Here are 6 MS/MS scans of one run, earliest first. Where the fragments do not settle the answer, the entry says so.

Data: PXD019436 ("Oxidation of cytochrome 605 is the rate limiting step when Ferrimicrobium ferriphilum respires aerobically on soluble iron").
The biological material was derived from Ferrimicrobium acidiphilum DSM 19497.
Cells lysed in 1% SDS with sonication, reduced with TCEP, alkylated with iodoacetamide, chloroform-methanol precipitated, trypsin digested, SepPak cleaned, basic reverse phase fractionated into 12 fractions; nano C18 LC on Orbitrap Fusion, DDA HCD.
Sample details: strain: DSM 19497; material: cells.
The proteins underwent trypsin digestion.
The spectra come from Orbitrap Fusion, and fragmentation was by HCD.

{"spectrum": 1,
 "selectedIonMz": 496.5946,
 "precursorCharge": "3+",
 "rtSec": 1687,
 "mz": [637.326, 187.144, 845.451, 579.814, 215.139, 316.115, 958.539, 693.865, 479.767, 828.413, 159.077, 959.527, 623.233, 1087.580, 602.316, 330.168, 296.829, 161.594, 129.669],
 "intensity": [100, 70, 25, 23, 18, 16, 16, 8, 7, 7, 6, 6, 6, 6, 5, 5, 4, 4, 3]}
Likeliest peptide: TLDAELGNLRQ(deam)EK - toss-up; or TLDAELGN(deam)LRQEK - long shot
Same sequence; the site is what is uncertain.
Explained peaks, assuming the first: 187.144 [a2], 215.139 [b2], 316.115 [internal-DAE], 330.168 [b3], 479.767 [y8^2], 579.814 [y10^2], 637.326 [y11^2], 693.865 [y12^2], 845.451 [y7], 958.539 [y8], 1087.580 [y9]

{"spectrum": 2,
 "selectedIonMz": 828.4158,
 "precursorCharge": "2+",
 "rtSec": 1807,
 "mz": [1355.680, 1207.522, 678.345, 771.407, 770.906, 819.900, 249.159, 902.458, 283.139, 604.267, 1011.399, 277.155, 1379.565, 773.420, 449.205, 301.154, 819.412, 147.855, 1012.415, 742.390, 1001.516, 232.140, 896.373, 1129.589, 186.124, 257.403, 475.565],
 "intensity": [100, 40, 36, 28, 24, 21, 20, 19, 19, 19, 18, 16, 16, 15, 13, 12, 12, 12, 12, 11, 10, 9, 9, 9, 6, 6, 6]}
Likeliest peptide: DGKPQ(deam)QVEGEELLGR - very likely; or DGKPQQ(deam)VEGEELLGR - long shot
Same sequence; the site is what is uncertain.
Explained peaks, assuming the first: 186.124 [internal-GK], 232.140 [y2], 283.139 [b3-18], 301.154 [b3], 678.345 [y12^2], 742.390 [y13^2], 770.906 [y14^2], 771.407 [y14^2 13C], 773.420 [y7], 819.412 [p-18^2], 819.900 [p-17^2], 902.458 [y8], 1001.516 [y9], 1129.589 [y10], 1355.680 [y12]

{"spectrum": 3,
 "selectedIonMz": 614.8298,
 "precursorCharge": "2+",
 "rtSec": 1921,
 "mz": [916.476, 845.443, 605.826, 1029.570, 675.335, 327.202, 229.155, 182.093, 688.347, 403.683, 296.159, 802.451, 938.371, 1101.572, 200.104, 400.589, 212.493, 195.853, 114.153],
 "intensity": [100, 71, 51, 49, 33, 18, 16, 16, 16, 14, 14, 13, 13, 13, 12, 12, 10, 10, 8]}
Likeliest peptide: QAIAGLEEQ(deam)IR - very likely
Explained peaks: 182.093 [b2-18], 200.104 [b2], 296.159 [b3-17], 605.826 [p-18^2], 675.335 [y5], 845.443 [y7], 916.476 [y8], 1029.570 [y9]

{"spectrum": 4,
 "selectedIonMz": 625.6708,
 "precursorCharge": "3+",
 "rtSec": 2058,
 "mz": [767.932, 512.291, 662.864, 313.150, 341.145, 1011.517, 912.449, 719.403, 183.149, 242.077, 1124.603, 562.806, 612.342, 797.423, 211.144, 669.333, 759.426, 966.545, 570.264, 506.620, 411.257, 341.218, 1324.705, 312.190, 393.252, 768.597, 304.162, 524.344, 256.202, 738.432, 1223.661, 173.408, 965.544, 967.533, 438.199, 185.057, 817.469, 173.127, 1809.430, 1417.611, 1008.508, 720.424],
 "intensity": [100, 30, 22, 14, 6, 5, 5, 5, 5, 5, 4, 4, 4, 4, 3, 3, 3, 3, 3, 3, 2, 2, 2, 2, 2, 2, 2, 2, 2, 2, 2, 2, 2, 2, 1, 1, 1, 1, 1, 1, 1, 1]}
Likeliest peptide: SN(-nh3)GVPITVLVDKVHEER - likely
Explained peaks: 183.149 [internal-PI-28], 185.057 [b2], 211.144 [internal-PI], 242.077 [b3], 304.162 [y2], 312.190 [internal-PIT], 313.150 [a4], 341.145 [b4], 411.257 [internal-VPIT], 438.199 [b5], 524.344 [internal-PITVL], 562.806 [y9^2], 570.264 [y4], 612.342 [y10^2], 662.864 [y11^2], 669.333 [y5], 719.403 [y12^2], 759.426 [y13-17^2], 767.932 [y13^2], 797.423 [y6], 817.469 [y14^2], 912.449 [y7], 1011.517 [y8], 1124.603 [y9], 1223.661 [y10], 1324.705 [y11]

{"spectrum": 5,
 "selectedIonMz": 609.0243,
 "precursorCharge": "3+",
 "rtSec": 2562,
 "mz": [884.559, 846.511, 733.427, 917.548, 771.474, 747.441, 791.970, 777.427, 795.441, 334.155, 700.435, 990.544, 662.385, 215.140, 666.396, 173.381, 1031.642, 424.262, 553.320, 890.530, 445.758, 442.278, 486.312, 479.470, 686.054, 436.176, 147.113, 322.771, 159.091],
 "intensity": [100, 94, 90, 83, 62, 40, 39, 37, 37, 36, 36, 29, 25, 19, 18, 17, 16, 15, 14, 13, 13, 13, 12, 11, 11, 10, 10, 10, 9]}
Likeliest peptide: ELGAKPAQIALAW(diox)LLAK - long shot
Explained peaks: 147.113 [y1], 159.091 [immonium W], 215.140 [a2], 445.758 [b9-18^2], 662.385 [y5], 733.427 [y6], 777.427 [b8-18], 791.970 [y15^2], 795.441 [b8], 846.511 [y7], 917.548 [y8]

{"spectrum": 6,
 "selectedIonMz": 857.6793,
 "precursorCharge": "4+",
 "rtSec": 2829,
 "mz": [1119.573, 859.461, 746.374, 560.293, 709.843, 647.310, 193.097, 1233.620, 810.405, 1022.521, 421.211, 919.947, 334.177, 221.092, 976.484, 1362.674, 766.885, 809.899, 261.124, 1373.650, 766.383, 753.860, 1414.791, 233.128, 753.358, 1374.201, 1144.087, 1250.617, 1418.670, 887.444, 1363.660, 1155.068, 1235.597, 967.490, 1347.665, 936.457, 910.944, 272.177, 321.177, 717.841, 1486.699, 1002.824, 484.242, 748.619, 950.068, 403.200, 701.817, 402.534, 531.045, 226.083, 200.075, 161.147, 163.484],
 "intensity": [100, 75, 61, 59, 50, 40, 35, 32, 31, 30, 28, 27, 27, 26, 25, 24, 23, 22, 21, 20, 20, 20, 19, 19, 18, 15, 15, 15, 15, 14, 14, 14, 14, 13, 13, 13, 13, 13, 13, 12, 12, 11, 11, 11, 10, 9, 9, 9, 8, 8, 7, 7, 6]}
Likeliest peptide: GYLSPYFVTNPDRQEAILENPYIVYYSSK via the M+1 peak - near certain
Explained peaks: 193.097 [a2], 221.092 [b2], 233.128 [internal-PY-28], 261.124 [internal-PY], 321.177 [y3], 334.177 [b3], 403.200 [b4-18], 421.211 [b4], 484.242 [y4], 560.293 [y9^2], 647.310 [y5], 746.374 [y6], 859.461 [y7], 910.944 [b16-18^2], 919.947 [b16^2], 967.490 [b17-18^2], 976.484 [b17^2], 1002.824 [y25^3], 1022.521 [y8], 1119.573 [y9], 1233.620 [y10], 1250.617 [y21^2], 1362.674 [y11]